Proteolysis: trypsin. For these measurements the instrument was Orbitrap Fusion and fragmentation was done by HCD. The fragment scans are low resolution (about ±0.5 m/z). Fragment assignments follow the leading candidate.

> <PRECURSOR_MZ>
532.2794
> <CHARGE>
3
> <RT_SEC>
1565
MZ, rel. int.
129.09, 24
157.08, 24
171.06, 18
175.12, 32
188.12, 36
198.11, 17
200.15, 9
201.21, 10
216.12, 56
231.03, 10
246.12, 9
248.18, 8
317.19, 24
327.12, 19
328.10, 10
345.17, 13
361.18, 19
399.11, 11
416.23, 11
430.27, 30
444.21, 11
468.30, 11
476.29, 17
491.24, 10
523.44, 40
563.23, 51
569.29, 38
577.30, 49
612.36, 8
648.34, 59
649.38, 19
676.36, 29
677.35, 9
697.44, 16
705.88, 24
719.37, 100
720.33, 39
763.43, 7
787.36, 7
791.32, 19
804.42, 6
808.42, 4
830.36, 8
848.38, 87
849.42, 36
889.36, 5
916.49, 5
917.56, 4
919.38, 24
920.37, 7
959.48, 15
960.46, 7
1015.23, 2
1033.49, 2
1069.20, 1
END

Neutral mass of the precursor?
1593.816 Da [(m/z − 1.00728) × 3].

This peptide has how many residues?
It contains 14 residues.

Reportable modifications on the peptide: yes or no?
None to report.

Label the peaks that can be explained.
175.12 y1 | 361.18 y3 | 476.29 y4 | 563.23 y5 | 676.36 y6 | 804.42 y7 | 705.88 y12++ | 791.32 b7 | 919.38 b8 | 787.36 y7-NH3 | 763.43 a7 | 157.08 a2 or y1-H2O | 677.35 y6 iso1 | 920.37 b8 iso1

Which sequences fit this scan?
ALSREYAQLSDVSR
ID confidence: confident